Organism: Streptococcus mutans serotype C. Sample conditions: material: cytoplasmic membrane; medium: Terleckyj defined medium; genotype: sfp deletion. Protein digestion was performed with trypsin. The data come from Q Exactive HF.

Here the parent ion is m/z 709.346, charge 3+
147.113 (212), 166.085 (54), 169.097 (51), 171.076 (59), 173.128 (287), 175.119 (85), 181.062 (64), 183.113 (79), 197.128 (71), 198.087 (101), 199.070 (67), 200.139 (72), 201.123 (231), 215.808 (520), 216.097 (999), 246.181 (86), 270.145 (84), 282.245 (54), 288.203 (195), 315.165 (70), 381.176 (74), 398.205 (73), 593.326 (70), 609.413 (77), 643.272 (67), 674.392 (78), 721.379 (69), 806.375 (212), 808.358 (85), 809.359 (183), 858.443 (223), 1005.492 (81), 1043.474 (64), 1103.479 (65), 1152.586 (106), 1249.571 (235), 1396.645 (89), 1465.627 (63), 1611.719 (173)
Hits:
- TNVTVTNFDEFHQEFAVK [confident]
Modified residues: none | Matched intensity: 60% | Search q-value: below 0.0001 | Protein: Endopeptidase (IGS65_006990, A0AAX1K123) | Protein's organism: Streptococcus mutans | Neutral mass: 2125.016 Da | Residues the ladder does not order: T1-N2, T4-V5, T6-N7, D9-F11, E14-A16
Ion assignments:
147.113 y1+
246.181 y2+
593.326 y5+
721.379 y6+
858.443 y7+
1249.571 y10+
1396.645 y11+
1611.719 y13+
806.375 y13++
216.097 b2+
315.165 b3+
198.087 b2-H2O+
199.070 b2-NH3+
398.205 b4-H2O+
1103.479 b10-H2O+
173.128 VT-CO internal
183.113 VT-H2O internal
201.123 VT internal